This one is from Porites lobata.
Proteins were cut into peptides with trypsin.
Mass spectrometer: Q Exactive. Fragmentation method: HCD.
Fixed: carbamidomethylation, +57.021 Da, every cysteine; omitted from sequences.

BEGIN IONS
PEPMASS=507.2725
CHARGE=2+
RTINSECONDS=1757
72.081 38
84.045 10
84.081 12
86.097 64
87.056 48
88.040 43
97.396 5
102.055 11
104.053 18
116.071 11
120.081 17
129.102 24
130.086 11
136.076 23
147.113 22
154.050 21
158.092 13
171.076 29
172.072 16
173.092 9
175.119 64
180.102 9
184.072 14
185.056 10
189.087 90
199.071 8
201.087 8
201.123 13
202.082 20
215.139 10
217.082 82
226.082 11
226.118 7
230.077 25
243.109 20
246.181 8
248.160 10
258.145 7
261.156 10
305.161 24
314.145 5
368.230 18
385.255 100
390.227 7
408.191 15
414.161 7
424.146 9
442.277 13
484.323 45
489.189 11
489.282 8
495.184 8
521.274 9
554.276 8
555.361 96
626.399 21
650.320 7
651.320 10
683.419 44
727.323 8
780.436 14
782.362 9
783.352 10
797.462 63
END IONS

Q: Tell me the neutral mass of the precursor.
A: (m/z − 1.00728) × 2 = 1012.530 Da.

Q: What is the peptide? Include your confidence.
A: SENGAAVPIR (confidence 0.99)

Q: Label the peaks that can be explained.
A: y3 (385.255), y5 (555.361), a2 (189.087), b2 (217.082), imm. L/I (86.097), y1 (175.119), y8 (797.462), imm. N (87.056), y4 (484.323), y7 (683.419), imm. V (72.081), y6 (626.399), int. NGA (243.109), y3-NH3 (368.230), int. NG (172.072), y8-NH3 (780.436), y1-NH3 (158.092), imm. E (102.055), imm. E-H2O (84.045), b2-H2O (199.071), int. NGAA (314.145)

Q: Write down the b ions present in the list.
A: b2.

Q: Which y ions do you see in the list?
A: y1, y3, y4, y5, y6, y7 and y8.

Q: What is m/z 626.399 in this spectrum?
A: m/z 626.399: y6, the last 6 residues (AAVPIR), charge 1+.

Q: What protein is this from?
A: S-adenosylmethionine synthase (PLOB_00009151, A0ABN8QQM8), residues 206 to 215.